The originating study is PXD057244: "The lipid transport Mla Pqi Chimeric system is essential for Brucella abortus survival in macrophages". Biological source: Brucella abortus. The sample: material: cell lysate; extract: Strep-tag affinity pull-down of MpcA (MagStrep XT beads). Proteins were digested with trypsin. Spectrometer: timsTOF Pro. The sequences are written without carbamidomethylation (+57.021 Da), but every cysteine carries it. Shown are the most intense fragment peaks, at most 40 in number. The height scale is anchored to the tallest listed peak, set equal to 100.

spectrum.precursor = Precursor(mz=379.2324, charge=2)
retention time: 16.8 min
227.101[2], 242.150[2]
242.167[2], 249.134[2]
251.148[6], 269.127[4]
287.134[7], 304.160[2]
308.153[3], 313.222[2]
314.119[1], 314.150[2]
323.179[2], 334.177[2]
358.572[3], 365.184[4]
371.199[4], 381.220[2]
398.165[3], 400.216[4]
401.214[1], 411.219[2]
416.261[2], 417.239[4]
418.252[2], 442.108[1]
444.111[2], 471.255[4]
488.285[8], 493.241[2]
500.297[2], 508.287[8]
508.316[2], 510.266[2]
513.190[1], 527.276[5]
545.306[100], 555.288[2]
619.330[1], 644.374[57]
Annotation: 545.306 y5; 644.374 y6; 488.285 y4; 287.134 y2-17; 400.216 y3-17; 471.255 y4-17; 242.150 int. GAI; 304.160 y2
Top hit: LVGAIER
Assignment confidence: almost certain, 99%
Formula: C33H60N10O10 | Precursor mass error: +1.1 ppm | Explained intensity: 68% | Backbone bonds with an ion: 4 of 6 | Source protein: 4-hydroxy-tetrahydrodipicolinate reductase (dapB, Q576R4) | Location: 28-34 | Neutral mass: 756.450 Da